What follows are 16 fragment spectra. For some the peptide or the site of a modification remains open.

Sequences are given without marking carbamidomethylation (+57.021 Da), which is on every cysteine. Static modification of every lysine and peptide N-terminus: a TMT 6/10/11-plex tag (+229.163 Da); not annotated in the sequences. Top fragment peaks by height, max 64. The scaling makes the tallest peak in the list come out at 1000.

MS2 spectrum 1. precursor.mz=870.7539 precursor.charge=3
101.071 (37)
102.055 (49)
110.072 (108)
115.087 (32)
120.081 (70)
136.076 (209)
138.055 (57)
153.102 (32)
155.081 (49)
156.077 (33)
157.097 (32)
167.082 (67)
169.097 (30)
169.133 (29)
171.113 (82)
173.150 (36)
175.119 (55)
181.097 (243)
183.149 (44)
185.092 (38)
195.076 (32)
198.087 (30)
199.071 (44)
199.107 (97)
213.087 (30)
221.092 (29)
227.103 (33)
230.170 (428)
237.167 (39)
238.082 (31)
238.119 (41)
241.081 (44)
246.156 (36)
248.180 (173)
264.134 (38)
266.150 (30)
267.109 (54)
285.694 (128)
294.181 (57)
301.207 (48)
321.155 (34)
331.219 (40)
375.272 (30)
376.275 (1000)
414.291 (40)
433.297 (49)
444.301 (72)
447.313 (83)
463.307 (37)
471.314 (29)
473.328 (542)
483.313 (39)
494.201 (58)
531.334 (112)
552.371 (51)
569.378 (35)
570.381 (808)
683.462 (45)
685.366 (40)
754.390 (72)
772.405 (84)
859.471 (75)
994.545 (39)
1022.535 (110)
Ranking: unknown

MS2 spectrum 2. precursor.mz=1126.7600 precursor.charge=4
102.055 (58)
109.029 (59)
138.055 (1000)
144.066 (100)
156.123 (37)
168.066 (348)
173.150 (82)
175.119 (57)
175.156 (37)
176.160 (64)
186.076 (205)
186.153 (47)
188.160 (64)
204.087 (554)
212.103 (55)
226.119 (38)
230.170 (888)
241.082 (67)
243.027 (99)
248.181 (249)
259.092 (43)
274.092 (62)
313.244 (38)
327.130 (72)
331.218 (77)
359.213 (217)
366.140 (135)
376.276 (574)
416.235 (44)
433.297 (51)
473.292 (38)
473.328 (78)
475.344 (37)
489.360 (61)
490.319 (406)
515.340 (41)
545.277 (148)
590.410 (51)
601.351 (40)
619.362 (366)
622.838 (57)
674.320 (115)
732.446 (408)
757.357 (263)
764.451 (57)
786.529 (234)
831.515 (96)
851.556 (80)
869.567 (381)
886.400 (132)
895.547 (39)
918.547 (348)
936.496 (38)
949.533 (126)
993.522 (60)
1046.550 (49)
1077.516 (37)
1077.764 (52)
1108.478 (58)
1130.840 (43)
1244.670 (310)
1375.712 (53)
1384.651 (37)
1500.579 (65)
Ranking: unidentified

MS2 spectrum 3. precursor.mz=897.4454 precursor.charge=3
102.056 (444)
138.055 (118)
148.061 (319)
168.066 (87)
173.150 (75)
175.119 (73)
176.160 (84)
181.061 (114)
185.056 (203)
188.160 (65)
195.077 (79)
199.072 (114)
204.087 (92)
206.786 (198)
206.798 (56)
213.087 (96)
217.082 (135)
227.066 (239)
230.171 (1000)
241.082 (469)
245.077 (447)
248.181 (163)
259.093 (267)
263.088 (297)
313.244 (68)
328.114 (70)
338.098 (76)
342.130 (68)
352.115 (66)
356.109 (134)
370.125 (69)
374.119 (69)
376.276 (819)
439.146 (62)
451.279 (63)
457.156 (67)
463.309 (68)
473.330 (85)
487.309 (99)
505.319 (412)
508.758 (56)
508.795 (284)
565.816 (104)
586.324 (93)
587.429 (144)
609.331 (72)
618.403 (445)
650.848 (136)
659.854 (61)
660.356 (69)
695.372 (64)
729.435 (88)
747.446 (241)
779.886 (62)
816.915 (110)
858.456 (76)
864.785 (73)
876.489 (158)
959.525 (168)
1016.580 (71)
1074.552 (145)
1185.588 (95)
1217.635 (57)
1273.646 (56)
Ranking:
  KQGEDNSTAQDT[Phospho]EELEK isolated at M+1 (high, 99%)
Species: Homo sapiens
Assigned peaks: imm(E) (102.06), intact tag (230.17), y1+ (376.28), b4++ (451.28), y2-H2O+ (487.31), y2+ (505.32), b5++ (508.80), b6++ (565.82), b1+ (587.43), b7++ (609.33), y3+ (618.40), b8-H2O++ (650.85), b8++ (659.85), b8++ isotope (660.36), b9++ (695.37), y4-H2O+ (729.44), y4+ (747.45), b11++ (816.92), y5+ (876.49), y6-H3PO4+ (959.53), b5+ (1016.58), y7-H3PO4+ (1074.55), y9-H3PO4+ (1273.65)

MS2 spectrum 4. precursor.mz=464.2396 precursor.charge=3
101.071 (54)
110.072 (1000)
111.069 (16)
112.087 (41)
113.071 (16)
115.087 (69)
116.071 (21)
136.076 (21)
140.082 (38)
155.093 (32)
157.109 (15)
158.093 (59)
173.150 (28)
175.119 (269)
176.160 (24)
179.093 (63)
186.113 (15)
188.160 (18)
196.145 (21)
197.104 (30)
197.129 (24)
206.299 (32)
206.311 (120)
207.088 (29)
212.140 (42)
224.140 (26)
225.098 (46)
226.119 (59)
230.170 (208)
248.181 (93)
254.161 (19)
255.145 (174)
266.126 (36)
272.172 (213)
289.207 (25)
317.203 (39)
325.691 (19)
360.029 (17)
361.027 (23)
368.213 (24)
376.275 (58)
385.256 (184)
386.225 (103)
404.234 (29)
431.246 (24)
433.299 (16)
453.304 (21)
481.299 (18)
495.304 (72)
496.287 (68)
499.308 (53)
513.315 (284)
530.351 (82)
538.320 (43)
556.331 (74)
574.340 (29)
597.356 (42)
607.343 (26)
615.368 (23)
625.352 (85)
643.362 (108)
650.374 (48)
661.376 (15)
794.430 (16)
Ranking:
  SS[Phospho]LGSHQLPR (medium, 75%)
  SSLGS[Phospho]HQLPR (very low, 15%)
Species: Homo sapiens
Assigned peaks for the first candidate: imm(Q) (101.07), imm(H) (110.07), imm(R-NH3) (112.09), y1-H2O+ (157.11), y1-NH3+ (158.09), y1+ (175.12), SH-CO internal (197.10), SH-H2O internal (207.09), SH internal (225.10), intact tag (230.17), y2-H2O+ (254.16), y2-NH3+ (255.15), HQ internal (266.13), y2+ (272.17), a1+ (289.21), b1+ (317.20), y5++ (325.69), y3+ (385.26), b2-H3PO4+ (386.23), y4-H2O+ (495.30), y4-NH3+ (496.29), b3-H3PO4+ (499.31), y4+ (513.32), b4-H3PO4+ (556.33), b5-H3PO4+ (643.36), y5+ (650.37), y7+ (794.43)

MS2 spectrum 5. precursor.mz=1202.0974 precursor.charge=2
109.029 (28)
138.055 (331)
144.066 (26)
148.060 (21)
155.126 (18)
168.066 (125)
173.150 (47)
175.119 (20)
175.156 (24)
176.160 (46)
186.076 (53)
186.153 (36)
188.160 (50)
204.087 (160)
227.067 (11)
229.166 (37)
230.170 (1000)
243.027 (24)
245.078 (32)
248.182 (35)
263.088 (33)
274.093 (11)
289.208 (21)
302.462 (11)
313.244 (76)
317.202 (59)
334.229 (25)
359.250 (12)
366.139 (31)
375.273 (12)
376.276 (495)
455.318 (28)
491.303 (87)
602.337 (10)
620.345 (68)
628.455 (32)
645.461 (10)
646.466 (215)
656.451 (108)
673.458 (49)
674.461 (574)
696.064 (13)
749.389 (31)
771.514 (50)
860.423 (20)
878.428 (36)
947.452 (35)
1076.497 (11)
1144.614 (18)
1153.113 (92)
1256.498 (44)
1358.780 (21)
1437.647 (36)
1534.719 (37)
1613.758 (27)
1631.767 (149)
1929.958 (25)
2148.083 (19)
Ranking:
  SKPPPTYES[Phospho]EEEDK (high, 98%)
Species: Homo sapiens
Assigned peaks: ED-H2O internal (227.07), intact tag (230.17), ED internal (245.08), a1+ (289.21), b1+ (317.20), y1-NH3+ (359.25), y1+ (376.28), KP internal (455.32), y2+ (491.30), y3-H2O+ (602.34), y3+ (620.35), a2+ (646.47), b2-H2O+ (656.45), b2+ (674.46), y4+ (749.39), b3+ (771.51), y5-H2O+ (860.42), y5+ (878.43), y6-H3PO4+ (947.45), y7-H3PO4+ (1076.50), prec-H3PO4++ (1153.11), b8+ (1358.78), y10-H3PO4+ (1437.65), y11-H3PO4+ (1534.72), y12-H3PO4+ (1631.77), b13-H3PO4+ (1929.96)

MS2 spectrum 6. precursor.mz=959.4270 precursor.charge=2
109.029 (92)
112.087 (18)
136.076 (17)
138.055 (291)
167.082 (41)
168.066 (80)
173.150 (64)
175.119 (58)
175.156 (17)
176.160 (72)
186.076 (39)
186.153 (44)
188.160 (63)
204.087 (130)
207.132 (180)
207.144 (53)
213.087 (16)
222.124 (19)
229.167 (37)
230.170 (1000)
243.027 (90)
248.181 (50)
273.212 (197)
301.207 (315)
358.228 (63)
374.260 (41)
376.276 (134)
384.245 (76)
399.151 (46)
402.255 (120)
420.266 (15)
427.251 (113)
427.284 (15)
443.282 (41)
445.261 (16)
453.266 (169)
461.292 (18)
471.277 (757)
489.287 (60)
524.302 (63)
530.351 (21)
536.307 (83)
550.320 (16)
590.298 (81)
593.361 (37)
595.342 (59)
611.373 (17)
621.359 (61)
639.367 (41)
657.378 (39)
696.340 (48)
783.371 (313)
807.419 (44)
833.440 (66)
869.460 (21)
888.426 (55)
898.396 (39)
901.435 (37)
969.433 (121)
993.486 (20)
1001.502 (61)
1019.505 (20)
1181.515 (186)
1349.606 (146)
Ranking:
  ATS[Phospho]PAPDADSCCK (high, 99%)
Species: Homo sapiens
Assigned peaks: PD internal (213.09), intact tag (230.17), a1+ (273.21), b1+ (301.21), a2+ (374.26), y1+ (376.28), b2-H2O+ (384.25), PDAD internal (399.15), b2+ (402.26), b3-H3PO4+ (471.28), y2+ (536.31), b5-H3PO4+ (639.37), y3+ (696.34), y4+ (783.37), y5+ (898.40), y6+ (969.43), y8+ (1181.52), y10+ (1349.61)

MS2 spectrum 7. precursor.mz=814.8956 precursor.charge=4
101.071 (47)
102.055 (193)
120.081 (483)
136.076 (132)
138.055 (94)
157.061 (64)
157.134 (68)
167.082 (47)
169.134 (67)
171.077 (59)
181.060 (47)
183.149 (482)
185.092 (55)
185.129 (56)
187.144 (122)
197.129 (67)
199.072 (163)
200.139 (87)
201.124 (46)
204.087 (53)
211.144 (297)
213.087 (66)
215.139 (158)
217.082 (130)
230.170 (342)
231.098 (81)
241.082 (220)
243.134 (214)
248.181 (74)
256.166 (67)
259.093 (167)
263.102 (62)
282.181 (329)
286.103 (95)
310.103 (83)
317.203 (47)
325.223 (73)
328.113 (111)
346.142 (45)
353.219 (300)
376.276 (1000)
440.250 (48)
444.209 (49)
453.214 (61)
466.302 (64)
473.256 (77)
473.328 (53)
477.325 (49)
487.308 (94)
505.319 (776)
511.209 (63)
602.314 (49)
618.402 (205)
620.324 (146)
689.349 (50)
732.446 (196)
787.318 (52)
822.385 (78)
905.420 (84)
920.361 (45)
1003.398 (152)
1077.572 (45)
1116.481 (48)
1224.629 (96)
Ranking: no reliable match

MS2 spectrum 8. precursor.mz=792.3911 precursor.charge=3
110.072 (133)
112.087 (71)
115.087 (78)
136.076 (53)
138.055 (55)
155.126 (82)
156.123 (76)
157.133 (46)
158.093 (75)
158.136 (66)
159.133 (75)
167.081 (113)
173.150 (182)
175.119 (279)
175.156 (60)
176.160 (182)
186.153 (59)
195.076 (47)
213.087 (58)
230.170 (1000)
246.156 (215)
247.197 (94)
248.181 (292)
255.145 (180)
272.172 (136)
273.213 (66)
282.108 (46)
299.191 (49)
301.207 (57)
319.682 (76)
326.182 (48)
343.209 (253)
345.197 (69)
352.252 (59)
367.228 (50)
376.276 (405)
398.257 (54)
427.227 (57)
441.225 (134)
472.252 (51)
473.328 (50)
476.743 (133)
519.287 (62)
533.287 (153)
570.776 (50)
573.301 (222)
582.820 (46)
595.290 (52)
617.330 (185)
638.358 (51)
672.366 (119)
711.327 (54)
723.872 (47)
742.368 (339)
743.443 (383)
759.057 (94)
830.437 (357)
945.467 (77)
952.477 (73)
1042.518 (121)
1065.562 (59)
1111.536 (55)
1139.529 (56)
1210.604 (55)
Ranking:
  HRDGGEALVS[Phospho]PDGTVTEAPR isolated at M+2 (fairly high, 90%)
Species: Homo sapiens
Assigned peaks: imm(H) (110.07), imm(R-NH3) (112.09), y1-NH3+ (158.09), y1+ (175.12), PD internal (213.09), intact tag (230.17), y2-NH3+ (255.15), y2+ (272.17), b3++ (319.68), y3-NH3+ (326.18), y3+ (343.21), b1+ (367.23), b6++ (441.23), y4+ (472.25), b7++ (476.74), b8++ (533.29), y5+ (573.30), b9++ (582.82), b10-H3PO4++ (617.33), b3+ (638.36), y6+ (672.37), prec-H3PO4+++ (759.06), y8+ (830.44), y9+ (945.47), b7+ (952.48), y10+ (1042.52), b8+ (1065.56), y11-H3PO4+ (1111.54), y12-H3PO4+ (1210.60)

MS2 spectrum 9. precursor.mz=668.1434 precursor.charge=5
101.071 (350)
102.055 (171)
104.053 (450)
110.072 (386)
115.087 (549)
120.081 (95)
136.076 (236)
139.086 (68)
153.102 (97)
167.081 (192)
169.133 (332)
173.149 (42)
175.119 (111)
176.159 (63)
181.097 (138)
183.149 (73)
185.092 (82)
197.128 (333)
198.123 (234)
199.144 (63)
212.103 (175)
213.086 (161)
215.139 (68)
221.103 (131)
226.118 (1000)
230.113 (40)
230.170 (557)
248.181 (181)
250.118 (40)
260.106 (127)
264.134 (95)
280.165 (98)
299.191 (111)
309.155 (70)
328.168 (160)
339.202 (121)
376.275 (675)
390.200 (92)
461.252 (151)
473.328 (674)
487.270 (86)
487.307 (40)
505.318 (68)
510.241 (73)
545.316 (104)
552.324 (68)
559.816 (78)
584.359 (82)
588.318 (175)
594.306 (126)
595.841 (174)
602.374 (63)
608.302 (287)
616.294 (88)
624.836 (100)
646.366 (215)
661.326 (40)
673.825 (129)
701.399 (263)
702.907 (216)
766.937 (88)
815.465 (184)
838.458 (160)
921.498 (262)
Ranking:
  EQTLHT[Phospho]PVMMQTPQLTSTIMREPK isolated at M+1 (fairly high, 90%)
  EQTLHT[Phospho]PVMMQ[Deamidated]TPQLTSTIMREPK (very low, 5%)
Species: Homo sapiens
Assigned peaks for the first candidate: imm(Q) (101.07), imm(E) (102.06), imm(M) (104.05), imm(H) (110.07), PV-CO internal (169.13), PV internal (197.13), PQ-CO internal (198.12), QT-H2O internal (212.10), TL internal (215.14), PQ internal (226.12), QT internal (230.11), intact tag (230.17), MQ internal (260.11), PVM internal (328.17), PQL internal (339.20), y1+ (376.28), b6-H3PO4++ (461.25), y2+ (473.33), b2+ (487.27), b6++ (510.24), y7++ (552.32), y3-H2O+ (584.36), b3+ (588.32), y8++ (595.84), y3+ (602.37), b8++ (608.30), b9-H3PO4++ (624.84), y9++ (646.37), b9++ (673.83), b4+ (701.40), y10++ (702.91), y11++ (766.94), y12++ (815.47), b5+ (838.46), b6-H3PO4+ (921.50)

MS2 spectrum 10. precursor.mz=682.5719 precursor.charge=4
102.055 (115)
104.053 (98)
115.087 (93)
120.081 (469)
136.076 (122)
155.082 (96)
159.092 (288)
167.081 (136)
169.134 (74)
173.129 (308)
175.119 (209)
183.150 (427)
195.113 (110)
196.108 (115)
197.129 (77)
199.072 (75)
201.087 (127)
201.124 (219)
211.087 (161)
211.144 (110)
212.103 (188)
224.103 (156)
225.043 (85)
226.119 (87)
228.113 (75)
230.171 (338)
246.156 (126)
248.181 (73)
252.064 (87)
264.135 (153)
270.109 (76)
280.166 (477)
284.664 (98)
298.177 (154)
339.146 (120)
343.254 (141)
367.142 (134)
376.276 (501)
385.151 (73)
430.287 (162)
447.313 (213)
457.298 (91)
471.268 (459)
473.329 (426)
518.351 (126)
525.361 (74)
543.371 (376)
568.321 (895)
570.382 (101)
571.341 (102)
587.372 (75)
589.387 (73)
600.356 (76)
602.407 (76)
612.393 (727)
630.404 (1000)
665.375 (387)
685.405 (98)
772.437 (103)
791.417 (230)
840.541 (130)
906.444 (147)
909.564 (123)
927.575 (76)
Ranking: no confident match

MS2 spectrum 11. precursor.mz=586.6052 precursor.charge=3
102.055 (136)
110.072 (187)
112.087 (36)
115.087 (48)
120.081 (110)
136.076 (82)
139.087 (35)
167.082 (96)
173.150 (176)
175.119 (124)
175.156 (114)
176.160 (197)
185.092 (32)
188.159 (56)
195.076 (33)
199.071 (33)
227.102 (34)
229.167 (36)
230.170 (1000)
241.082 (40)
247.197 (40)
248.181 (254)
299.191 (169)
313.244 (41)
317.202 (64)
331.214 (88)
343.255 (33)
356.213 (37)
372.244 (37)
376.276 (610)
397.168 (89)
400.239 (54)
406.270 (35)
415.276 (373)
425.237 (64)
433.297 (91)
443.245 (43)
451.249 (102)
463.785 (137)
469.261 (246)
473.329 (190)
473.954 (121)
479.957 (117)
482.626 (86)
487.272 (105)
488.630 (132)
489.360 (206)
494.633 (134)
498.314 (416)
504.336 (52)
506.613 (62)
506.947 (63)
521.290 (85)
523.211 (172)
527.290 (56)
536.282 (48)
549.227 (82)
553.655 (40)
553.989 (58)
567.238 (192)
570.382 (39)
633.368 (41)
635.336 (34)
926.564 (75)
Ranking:
  S[Phospho]TS[Phospho]PS[Phospho]PSRLK (medium, 65%)
  ST[Phospho]S[Phospho]PS[Phospho]PSRLK (very low, 25%)
Species: Homo sapiens
Assigned peaks for the first candidate: imm(R-NH3) (112.09), intact tag (230.17), y1+ (376.28), b1+ (397.17), b2-H3PO4+ (400.24), y5-H2O++ (406.27), y5++ (415.28), y2+ (489.36), y7-H3PO4++ (498.31), b3-H3PO4+ (567.24)

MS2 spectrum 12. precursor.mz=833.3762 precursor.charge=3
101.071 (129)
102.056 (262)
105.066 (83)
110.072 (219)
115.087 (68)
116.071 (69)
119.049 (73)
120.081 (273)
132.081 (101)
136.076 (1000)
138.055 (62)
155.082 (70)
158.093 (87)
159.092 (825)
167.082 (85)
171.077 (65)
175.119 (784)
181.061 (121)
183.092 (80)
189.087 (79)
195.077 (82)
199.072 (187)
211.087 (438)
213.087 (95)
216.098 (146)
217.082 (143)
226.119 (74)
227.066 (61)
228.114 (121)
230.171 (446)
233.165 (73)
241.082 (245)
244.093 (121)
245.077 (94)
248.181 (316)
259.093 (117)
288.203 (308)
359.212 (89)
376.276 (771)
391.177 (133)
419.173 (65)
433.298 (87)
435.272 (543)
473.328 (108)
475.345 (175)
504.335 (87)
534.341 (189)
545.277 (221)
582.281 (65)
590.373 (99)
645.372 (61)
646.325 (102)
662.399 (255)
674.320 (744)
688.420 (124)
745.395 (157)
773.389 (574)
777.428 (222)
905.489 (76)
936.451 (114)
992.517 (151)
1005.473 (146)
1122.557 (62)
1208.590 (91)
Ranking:
  EGEEVYS[Phospho]WSESQDQVFLR isolated at M+1 (fairly high, 90%)
  EGEEVYSWS[Phospho]ESQDQVFLR isolated at M+1 (very low, 10%)
Species: Homo sapiens
Assigned peaks for the first candidate: imm(Q) (101.07), imm(E) (102.06), imm(F) (120.08), imm(Y) (136.08), y1-NH3+ (158.09), imm(W) (159.09), y1+ (175.12), SE-CO internal (189.09), SE-H2O internal (199.07), SQ internal (216.10), SE internal (217.08), intact tag (230.17), EE-H2O internal (241.08), QD internal (244.09), EE internal (259.09), y2+ (288.20), b1+ (359.21), y3+ (435.27), y4+ (534.34), b3+ (545.28), y5-NH3+ (645.37), a4+ (646.33), y5+ (662.40), b4+ (674.32), a5+ (745.40), b5+ (773.39), y6+ (777.43), y7+ (905.49), b6+ (936.45), y8+ (992.52), b7-H3PO4+ (1005.47), y10+ (1208.59)

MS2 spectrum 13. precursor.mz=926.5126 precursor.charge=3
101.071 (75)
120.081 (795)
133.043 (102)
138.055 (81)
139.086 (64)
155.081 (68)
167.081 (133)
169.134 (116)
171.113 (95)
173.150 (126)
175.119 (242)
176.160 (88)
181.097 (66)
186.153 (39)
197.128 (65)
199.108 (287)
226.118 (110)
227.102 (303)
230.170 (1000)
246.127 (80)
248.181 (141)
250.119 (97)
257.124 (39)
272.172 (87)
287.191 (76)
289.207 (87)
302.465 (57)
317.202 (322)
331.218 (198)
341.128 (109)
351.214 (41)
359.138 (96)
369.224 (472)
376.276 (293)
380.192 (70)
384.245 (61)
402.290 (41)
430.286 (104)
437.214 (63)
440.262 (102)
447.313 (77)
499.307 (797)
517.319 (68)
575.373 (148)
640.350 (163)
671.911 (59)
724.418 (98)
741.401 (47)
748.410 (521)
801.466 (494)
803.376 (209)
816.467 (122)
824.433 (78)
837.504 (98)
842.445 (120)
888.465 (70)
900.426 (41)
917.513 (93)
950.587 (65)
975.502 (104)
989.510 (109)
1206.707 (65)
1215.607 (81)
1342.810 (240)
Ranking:
  SLS[Phospho]PQLLQQMPSKPEGAAK (high, 99%)
Species: Homo sapiens
Assigned peaks: imm(Q) (101.07), intact tag (230.17), a1+ (289.21), b1+ (317.20), y1+ (376.28), a2+ (402.29), b2+ (430.29), y2+ (447.31), b3-H3PO4+ (499.31), y4+ (575.37), y9++ (671.91), b5-H3PO4+ (724.42), y6+ (801.47), b6-H3PO4+ (837.50), b7-H3PO4+ (950.59), b9-H3PO4+ (1206.71), y9+ (1342.81)

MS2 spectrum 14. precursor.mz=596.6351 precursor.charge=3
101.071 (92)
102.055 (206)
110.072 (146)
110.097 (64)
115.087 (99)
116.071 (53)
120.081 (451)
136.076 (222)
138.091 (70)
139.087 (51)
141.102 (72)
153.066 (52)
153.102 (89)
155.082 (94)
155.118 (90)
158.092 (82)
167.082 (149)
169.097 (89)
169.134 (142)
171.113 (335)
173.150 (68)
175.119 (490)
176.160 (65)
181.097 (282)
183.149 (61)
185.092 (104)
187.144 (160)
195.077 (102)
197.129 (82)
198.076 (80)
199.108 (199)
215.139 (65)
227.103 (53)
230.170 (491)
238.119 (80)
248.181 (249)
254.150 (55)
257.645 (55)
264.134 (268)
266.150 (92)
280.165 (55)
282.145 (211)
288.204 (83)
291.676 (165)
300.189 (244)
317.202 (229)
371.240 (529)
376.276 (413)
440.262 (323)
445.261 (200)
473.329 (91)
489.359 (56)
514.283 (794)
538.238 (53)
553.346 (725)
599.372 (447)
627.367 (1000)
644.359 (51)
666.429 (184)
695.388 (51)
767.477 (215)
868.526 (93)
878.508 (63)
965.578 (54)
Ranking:
  SQS[Phospho]LPTTLLS[Phospho]PVR (high, 99%)
Species: Homo sapiens
Assigned peaks: imm(Q) (101.07), y1-NH3+ (158.09), PV-CO internal (169.13), PT-CO internal (171.11), y1+ (175.12), PT-H2O internal (181.10), TL-CO internal (187.14), PV internal (197.13), PT internal (199.11), TL internal (215.14), intact tag (230.17), b1+ (317.20), y3+ (371.24), y4-H3PO4+ (440.26), b2+ (445.26), b3-H3PO4+ (514.28), y4+ (538.24), y5-H3PO4+ (553.35), b4-H3PO4+ (627.37), y6-H3PO4+ (666.43), y7-H3PO4+ (767.48), y8-H3PO4+ (868.53), y9-H3PO4+ (965.58)

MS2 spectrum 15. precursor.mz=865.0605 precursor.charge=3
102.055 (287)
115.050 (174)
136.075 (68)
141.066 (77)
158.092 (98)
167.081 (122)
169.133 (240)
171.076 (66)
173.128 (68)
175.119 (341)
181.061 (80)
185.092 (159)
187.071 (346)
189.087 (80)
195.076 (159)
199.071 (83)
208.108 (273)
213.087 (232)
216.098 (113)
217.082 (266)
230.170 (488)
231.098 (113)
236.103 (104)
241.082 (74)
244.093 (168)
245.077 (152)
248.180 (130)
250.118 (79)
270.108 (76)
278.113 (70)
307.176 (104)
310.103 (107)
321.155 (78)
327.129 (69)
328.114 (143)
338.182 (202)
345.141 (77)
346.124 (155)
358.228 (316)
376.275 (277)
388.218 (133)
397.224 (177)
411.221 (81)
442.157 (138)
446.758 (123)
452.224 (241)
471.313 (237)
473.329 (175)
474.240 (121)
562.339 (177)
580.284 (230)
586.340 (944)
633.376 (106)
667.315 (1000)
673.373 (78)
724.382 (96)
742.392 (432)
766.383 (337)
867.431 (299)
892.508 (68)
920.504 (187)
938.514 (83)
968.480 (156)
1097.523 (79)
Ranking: unknown

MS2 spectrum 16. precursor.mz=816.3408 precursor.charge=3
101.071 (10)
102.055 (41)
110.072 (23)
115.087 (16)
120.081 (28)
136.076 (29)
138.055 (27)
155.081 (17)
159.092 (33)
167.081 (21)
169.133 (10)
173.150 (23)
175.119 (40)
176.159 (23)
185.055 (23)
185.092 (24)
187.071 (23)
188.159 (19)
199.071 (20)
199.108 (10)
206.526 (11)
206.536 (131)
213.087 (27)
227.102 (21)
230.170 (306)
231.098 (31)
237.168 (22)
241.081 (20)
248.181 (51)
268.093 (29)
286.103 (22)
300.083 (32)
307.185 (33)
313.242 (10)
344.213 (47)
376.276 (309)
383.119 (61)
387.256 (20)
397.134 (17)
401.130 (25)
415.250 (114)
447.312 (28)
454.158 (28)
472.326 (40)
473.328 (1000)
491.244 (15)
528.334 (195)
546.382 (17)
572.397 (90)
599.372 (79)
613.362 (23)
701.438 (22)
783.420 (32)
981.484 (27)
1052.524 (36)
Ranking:
  NAIAS[Phospho]DS[Phospho]EADS[Phospho]DTEVPK (low, 50%)
  NAIAS[Phospho]DSEADS[Phospho]DT[Phospho]EVPK (very low, 20%)
  NAIAS[Phospho]DS[Phospho]EADSDT[Phospho]EVPK (very low, 15%)
  NAIASDS[Phospho]EADS[Phospho]DT[Phospho]EVPK (very low, 5%)
Species: Homo sapiens
Assigned peaks for the first candidate: imm(E) (102.06), AD internal (187.07), TE-H2O internal (213.09), intact tag (230.17), TE internal (231.10), y2++ (237.17), b1+ (344.21), y1+ (376.28), a2+ (387.26), b2+ (415.25), y2+ (473.33), b3+ (528.33), y3+ (572.40), b4+ (599.37), y4+ (701.44), b6-H3PO4+ (783.42)

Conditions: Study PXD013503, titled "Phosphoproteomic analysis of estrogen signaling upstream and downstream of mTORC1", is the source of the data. Organism: Homo sapiens. Data were collected on Q Exactive.